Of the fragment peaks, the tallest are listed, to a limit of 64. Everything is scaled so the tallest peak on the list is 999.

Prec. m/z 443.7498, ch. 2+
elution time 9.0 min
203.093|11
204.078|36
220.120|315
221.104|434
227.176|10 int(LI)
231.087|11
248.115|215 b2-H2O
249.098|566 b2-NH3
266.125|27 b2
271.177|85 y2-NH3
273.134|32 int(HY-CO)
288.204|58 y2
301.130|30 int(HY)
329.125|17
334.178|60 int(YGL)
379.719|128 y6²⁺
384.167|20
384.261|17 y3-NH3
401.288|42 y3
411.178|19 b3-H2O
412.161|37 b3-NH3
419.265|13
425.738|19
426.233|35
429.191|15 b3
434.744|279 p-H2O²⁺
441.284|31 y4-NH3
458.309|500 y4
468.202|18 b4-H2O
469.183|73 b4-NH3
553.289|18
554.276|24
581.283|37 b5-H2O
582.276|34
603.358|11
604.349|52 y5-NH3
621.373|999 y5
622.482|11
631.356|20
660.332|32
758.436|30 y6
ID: QHYGLIR
Confidence: 99%
Runners-up: none found
Molecular formula: C40H63N13O10
Theoretical neutral mass: 885.4821 Da
Matched intensity: 76%
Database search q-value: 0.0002
Neutral mass: 885.485 Da
Order not shown by the fragments: I6-R7

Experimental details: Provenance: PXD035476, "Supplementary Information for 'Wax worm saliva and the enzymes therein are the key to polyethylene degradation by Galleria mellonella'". Sample origin: Galleria mellonella. Conditions of this sample: material: saliva; time: larva; medium: beeswax. The digestion used trypsin. Instrument: Q Exactive HF.